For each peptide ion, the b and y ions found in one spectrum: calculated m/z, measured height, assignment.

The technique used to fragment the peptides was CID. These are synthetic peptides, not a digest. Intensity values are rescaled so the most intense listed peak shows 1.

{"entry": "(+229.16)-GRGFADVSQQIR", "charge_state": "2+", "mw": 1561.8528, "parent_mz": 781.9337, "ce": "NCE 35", "MZ": [417.227, 443.293, 500.314, 560.791, 574.307, 631.352, 638.841, 647.383, 694.878, 718.420, 730.421, 833.447, 845.448, 916.485, 932.515, 1019.547, 1063.553, 1120.575, 1147.606, 1275.664, 1276.676, 1388.748], "RelativeIntensity": [0.030, 0.060, 0.010, 0.010, 0.020, 0.030, 0.160, 0.020, 0.120, 0.060, 1.000, 0.870, 0.040, 0.020, 0.020, 0.020, 0.040, 0.120, 0.020, 0.030, 0.020, 0.120], "ann": ["b6++", "b2", "b3", "y10++", "b9++", "y5", "y11++", "b4", "b11++", "b5", "y6", "b6", "y7", "y8", "b7", "b8", "y9", "y10", "b9", "b10", "y11", "b11"]}

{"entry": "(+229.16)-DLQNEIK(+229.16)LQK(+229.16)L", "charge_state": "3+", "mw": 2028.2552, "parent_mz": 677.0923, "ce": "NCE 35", "MZ": [345.197, 458.281, 489.360, 544.384, 586.340, 600.926, 617.418, 650.387, 665.447, 700.383, 706.929, 722.469, 730.502, 770.959, 786.498, 829.425, 843.040, 942.509, 1087.760, 1200.844], "RelativeIntensity": [0.480, 0.160, 0.360, 0.520, 0.220, 1.000, 0.400, 0.660, 0.100, 0.120, 0.540, 0.300, 0.500, 0.620, 0.260, 0.480, 0.620, 0.240, 0.120, 0.040], "ann": ["b1", "b2", "y2", "y5++", "b3", "y6++", "y3", "b7++", "y7++", "b4", "b8++", "y8++", "y4", "b9++", "y9++", "b5", "y10++", "b6", "y5", "y6"]}

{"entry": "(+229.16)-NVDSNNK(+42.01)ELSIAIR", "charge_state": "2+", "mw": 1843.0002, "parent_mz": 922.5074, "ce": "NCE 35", "MZ": [288.203, 344.213, 359.240, 443.282, 472.324, 486.298, 522.270, 543.319, 558.308, 559.356, 586.791, 643.333, 645.341, 672.440, 743.391, 759.383, 801.483, 873.426, 971.588, 1043.532, 1085.631, 1172.574, 1199.674, 1285.659, 1286.706, 1372.691, 1401.733, 1485.775, 1500.802, 1556.812, 1669.896], "RelativeIntensity": [0.010, 0.230, 0.060, 0.180, 0.040, 0.030, 0.050, 0.010, 1.000, 0.650, 0.060, 0.030, 0.060, 0.270, 0.020, 0.090, 0.080, 0.120, 0.060, 0.100, 0.060, 0.170, 0.040, 0.070, 0.650, 0.030, 0.100, 0.020, 0.040, 0.020, 0.050], "ann": ["y2", "b1", "y3", "b2", "y4", "y8++", "b7++", "y9++", "b3", "y5", "b8++", "b9++", "b4", "y6", "b11++", "b5", "y7", "b6", "y8", "b7", "y9", "b8", "y10", "b9", "y11", "b10", "y12", "b11", "y13", "b12", "b13"]}

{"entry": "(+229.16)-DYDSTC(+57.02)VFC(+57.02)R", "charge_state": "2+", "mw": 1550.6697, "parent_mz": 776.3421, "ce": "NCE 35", "MZ": [335.150, 345.197, 465.202, 482.218, 508.260, 581.286, 623.287, 710.319, 741.317, 811.367, 842.365, 929.397, 971.398, 1044.424, 1070.466, 1207.487, 1217.535, 1377.565], "RelativeIntensity": [0.020, 0.150, 0.060, 0.040, 0.060, 0.030, 0.920, 0.050, 0.060, 0.040, 0.040, 1.000, 0.120, 0.100, 0.200, 0.240, 0.160, 0.080], "ann": ["y2", "b1", "y7++", "y3", "b2", "y4", "b3", "b4", "y5", "b5", "y6", "y7", "b6", "y8", "b7", "y9", "b8", "b9"]}

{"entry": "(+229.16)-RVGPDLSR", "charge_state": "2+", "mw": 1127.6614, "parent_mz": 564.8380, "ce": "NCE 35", "MZ": [175.119, 262.151, 320.211, 375.235, 377.724, 386.271, 434.266, 477.782, 485.340, 490.262, 542.361, 587.315, 639.414, 644.336, 743.405, 754.441, 867.525, 954.557], "RelativeIntensity": [0.070, 0.020, 0.010, 0.930, 0.160, 0.110, 0.010, 0.090, 0.060, 0.040, 0.280, 0.030, 0.020, 0.070, 0.160, 1.000, 0.020, 0.090], "ann": ["y1", "y2", "b4++", "y3", "b5++", "b1", "b6++", "b7++", "b2", "y4", "b3", "y5", "b4", "y6", "y7", "b5", "b6", "b7"]}

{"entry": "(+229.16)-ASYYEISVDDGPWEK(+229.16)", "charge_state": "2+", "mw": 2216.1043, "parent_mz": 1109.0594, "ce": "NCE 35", "MZ": [376.276, 388.239, 505.318, 551.303, 691.398, 714.366, 788.450, 843.409, 845.472, 956.493, 958.959, 960.499, 1043.525, 1075.526, 1142.593, 1174.594, 1257.620, 1261.626, 1372.647, 1374.710, 1429.668, 1503.753, 1666.816, 1712.801, 1829.880, 1841.843, 1916.911], "RelativeIntensity": [0.090, 0.020, 0.060, 0.060, 0.020, 0.070, 0.060, 0.320, 1.000, 0.260, 0.020, 0.240, 0.110, 0.160, 0.040, 0.060, 0.270, 0.260, 0.870, 0.120, 0.060, 0.070, 0.050, 0.020, 0.020, 0.050, 0.020], "ann": ["y1", "b2", "y2", "b3", "y3", "b4", "y4", "b5", "y5", "b6", "y14++", "y6", "b7", "y7", "b8", "y8", "b9", "y9", "b10", "y10", "b11", "y11", "y12", "b13", "y13", "b14", "y14"]}

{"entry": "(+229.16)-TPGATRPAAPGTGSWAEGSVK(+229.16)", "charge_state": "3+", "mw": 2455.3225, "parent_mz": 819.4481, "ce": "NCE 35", "MZ": [331.218, 376.276, 407.243, 428.271, 475.344, 485.292, 491.288, 503.282, 526.806, 556.329, 562.376, 575.333, 603.843, 619.398, 654.367, 657.377, 682.878, 702.870, 726.394, 738.388, 748.440, 773.907, 854.952, 900.484, 910.531, 919.473, 947.984, 951.008, 981.568, 986.526, 991.500, 1005.557, 1015.037, 1041.034, 1052.605, 1063.563, 1092.589, 1149.658, 1250.658, 1307.679, 1404.732, 1451.780, 1475.769, 1643.859, 1972.045], "RelativeIntensity": [0.240, 0.210, 0.030, 0.010, 0.090, 0.020, 0.020, 0.010, 0.040, 0.040, 0.080, 0.010, 0.030, 0.410, 0.030, 0.030, 0.040, 0.070, 0.120, 0.030, 0.220, 0.010, 0.230, 0.030, 0.030, 0.410, 0.080, 0.040, 0.020, 0.050, 0.100, 0.120, 0.020, 0.150, 0.060, 1.000, 0.050, 0.650, 0.020, 0.020, 0.090, 0.020, 0.020, 0.050, 0.010], "ann": ["b1", "y1", "b6++", "b2", "y2", "b3", "b8++", "y7++", "b9++", "b4", "y3", "b10++", "b11++", "y4", "b12++", "b5", "b13++", "y12++", "b14++", "y13++", "y5", "y14++", "b16++", "y16++", "b7", "b17++", "b18++", "y17++", "b8", "y18++", "b19++", "y7", "y19++", "b20++", "b9", "y20++", "y8", "b10", "y10", "y11", "y12", "b14", "y13", "y15", "y18"]}